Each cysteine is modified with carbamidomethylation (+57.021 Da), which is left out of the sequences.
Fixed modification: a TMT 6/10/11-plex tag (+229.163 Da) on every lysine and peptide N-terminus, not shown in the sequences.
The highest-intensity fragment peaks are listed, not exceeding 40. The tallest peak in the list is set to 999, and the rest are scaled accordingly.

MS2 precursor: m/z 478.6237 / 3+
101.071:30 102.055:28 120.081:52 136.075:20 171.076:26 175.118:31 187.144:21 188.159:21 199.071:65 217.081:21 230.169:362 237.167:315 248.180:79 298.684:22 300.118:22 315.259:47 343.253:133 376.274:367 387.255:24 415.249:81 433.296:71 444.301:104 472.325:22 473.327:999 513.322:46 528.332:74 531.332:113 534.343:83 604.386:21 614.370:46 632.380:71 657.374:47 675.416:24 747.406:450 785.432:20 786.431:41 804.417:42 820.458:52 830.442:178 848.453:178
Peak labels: 376.274 y_1 | 473.327 y_2 | 237.167 y_2 2+ | 343.253 b_1 | 444.301 b_2 | 531.332 b_3 | 632.380 b_4 | 747.406 b_5 | 848.453 b_6 | 513.322 b_3-H2O | 614.370 b_4-H2O | 830.442 b_6-H2O | 315.259 a_1 | 604.386 a_4 | 820.458 a_6 | 199.071 TD-H2O internal | 217.081 TD internal | 230.169 cleaved tag
Candidate: LTSTDTIPK - almost certain, 99%
PTMs: only the fixed ones
Chemical formula: C58[13C]8H114N12[15N]2O20
Bond coverage: 8 of 8
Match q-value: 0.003
Taxon: Mus musculus
Observed mass: 1432.849 Da

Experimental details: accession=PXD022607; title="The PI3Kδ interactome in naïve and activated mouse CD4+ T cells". The sample is from Mus musculus. Sample details: material: CD4+ T cell blasts; extract: streptavidin affinity purification; mixed: p110δ-AviTag vs control pull-down, unstimulated vs TCR-stimulated. Proteolysis was carried out with trypsin. Fragment spectra were generated by HCD and measured on Q Exactive Plus.